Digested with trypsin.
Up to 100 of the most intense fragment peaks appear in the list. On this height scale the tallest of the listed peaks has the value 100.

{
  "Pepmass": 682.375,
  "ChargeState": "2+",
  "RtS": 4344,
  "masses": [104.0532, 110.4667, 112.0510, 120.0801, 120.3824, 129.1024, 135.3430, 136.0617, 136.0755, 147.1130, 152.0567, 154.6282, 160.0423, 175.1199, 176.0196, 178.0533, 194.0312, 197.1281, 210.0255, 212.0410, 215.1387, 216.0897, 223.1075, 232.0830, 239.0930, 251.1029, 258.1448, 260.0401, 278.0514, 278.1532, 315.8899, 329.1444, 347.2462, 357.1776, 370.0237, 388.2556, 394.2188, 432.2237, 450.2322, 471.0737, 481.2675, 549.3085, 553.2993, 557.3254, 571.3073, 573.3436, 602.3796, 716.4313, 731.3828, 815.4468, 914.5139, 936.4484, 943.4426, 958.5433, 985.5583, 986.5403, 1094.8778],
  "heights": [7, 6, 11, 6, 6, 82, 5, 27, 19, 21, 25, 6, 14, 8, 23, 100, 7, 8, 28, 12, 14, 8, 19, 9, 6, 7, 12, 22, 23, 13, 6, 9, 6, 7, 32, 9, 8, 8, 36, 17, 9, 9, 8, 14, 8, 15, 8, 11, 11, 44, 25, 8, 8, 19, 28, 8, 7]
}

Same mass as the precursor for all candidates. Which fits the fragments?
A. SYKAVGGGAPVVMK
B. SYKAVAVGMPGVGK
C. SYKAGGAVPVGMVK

A fits best.

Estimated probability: 0.99
Identified fragments: 129.1024 = y1-H2O; 815.4468 = y9; 450.2322 = b4; 985.5583 = y11; 914.5139 = y10; 147.1130 = y1; 223.1075 = a2; 136.0755 = immonium Y; 573.3436 = y5; 557.3254 = y12^2; 278.1532 = y2; 549.3085 = b5; 432.2237 = b4-H2O; 104.0532 = immonium M; 251.1029 = b2